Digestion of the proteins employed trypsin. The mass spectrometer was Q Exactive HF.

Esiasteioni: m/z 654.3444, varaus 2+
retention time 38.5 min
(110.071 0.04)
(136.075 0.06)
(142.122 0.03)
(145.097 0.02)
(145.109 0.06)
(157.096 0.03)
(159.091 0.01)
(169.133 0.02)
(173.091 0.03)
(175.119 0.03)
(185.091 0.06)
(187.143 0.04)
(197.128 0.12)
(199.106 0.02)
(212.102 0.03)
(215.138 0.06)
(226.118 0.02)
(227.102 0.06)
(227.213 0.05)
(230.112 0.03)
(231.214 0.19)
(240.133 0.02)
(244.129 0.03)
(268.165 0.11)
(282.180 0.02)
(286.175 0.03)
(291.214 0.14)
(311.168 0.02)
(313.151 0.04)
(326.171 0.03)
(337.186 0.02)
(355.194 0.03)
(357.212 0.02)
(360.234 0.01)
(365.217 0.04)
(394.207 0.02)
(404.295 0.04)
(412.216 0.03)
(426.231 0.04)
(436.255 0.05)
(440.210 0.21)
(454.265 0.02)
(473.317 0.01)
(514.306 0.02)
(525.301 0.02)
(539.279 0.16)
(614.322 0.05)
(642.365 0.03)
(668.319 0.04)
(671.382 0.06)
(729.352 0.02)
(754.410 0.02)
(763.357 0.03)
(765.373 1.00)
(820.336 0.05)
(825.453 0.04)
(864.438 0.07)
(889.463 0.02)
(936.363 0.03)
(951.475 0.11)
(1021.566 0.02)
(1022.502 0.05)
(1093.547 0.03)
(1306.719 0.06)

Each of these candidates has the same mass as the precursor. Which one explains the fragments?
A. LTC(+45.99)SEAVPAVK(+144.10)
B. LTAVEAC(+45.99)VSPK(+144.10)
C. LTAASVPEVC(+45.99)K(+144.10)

LTAASVPEVC(+45.99)K(+144.10), labeled C. Matches among the b and y ions: 3 for A, 5 for B and 12 for C.

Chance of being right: 99%
Ions assigned: 145.097 is internal TA-CO | 145.109 is intact tag | 173.091 is internal TA | 187.143 is a2 | 197.128 is b2-H2O | 199.106 is internal PE-CO | 212.102 is internal AAS-H2O | 215.138 is b2 | 226.118 is internal TAA-H2O | 227.102 is internal PE | 230.112 is internal AAS | 244.129 is internal TAA | 268.165 is b3-H2O | 286.175 is b3 | 291.214 is y1 | 326.171 is internal VPE | 355.194 is internal ASVP | 357.212 is b4 | 426.231 is b5-H2O | 440.210 is y2 | 525.301 is b6-H2O | 539.279 is y3 | 668.319 is y4 | 765.373 is y5 | 864.438 is y6 | 951.475 is y7 | 1022.502 is y8 | 1093.547 is y9